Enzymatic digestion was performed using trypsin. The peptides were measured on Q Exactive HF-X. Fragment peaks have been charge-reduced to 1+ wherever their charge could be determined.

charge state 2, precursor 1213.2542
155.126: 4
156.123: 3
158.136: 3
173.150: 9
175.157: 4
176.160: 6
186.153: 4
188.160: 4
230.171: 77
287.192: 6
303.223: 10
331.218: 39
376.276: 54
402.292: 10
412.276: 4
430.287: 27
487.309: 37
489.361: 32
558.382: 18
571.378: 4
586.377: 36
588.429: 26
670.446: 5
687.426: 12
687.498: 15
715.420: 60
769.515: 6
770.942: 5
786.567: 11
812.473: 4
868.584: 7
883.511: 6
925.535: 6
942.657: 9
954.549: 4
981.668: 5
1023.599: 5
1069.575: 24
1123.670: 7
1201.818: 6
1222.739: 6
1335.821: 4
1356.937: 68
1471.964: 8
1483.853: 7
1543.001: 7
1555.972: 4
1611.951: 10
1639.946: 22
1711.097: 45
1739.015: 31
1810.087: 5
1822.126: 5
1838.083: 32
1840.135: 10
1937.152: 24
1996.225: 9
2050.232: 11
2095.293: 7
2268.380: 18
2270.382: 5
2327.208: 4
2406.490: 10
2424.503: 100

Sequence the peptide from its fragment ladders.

The neutral mass calculated from the precursor m/z 1213.2542 and charge 2+ is 2424.494 Da.

We read the y series from the C-terminus, starting from water plus a proton (19.018):
y1 376.276: +357.258 = K(+229.16)
y2 489.361: +113.085 = L/I
y3 588.429: +99.068 = V
y4 687.498: +99.069 = V
y5 786.567: +99.069 = V
y(n) 942.657: +156.090 = a gap that could be R, or G + V
y(n) 1356.937: +414.280 = a gap that could be G + K(+229.16)
y(n) 1471.964: +115.027 = D
y(n) 1543.001: +71.037 = A
y(n) 1711.097: +168.096 = a gap that could be A + P
y(n) 1840.135: +129.038 = E
y(n) 1996.225: +156.090 = a gap that could be R, or G + V
y(n) 2095.293: +99.068 = V
Subtracting the last y ion from MH+: 330.21 = T with the terminal +229.16

b series, reading in from the N-terminus, initial value a proton (1.007):
b1 331.218: +330.211 = T with the terminal +229.16
b2 430.287: +99.069 = V
b3 487.309: +57.022 = G
b4 586.377: +99.068 = V
b5 715.420: +129.043 = E
b6 812.473: +97.053 = P
b7 883.511: +71.038 = A
b8 954.549: +71.038 = A
b9 1069.575: +115.026 = D
b11 1483.853: +414.278 = a gap that could be G + K(+229.16)
b(n) 1639.946: +156.093 = a gap that could be R, or G + V
b(n) 1739.015: +99.069 = V
b(n) 1838.083: +99.068 = V
b(n) 1937.152: +99.069 = V
b(n) 2050.232: +113.080 = L/I
Delta (MH+ - H2O - last b): 357.26 = K(+229.16)

Partial sequence: [+229.1629]-TVGVEPAAD<gap 414.278><gap 156.093>VVVLK[+229.1629]. L stands for leucine or isoleucine, which have the same mass.

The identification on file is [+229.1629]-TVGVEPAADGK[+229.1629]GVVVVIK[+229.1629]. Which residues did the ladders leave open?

GK[+229.1629] weighs 414.279, for the gap of 414.278.
GV weighs 156.090, for the gap of 156.093.
Total: 2424.492 Da calculated, 2424.494 Da from the precursor.

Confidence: 0.99
Annotated peaks: [(230.171, "intact tag"), (1356.937, "y9"), (715.420, "b5"), (376.276, "y1"), (1711.097, "y13"), (331.218, "b1"), (487.309, "b3"), (586.377, "b4"), (1838.083, "b15"), (489.361, "y2"), (1739.015, "b14"), (430.287, "b2"), (588.429, "y3"), (1069.575, "b9"), (1937.152, "b16"), (1639.946, "b13"), (558.382, "a4"), (687.498, "y4"), (687.426, "a5"), (2050.232, "b17"), (786.567, "y5"), (1611.951, "a13"), (402.292, "a2"), (1840.135, "y14"), (303.223, "a1"), (942.657, "y7"), (1996.225, "y16"), (1471.964, "y10"), (1543.001, "y11"), (1483.853, "b11"), (2095.293, "y17"), (883.511, "b7"), (770.942, "b12 2+"), (1810.087, "a15"), (1822.126, "y14-H2O"), (571.378, "int GK[+229.1629]GV"), (812.473, "b6"), (412.276, "b2-H2O"), (954.549, "b8")]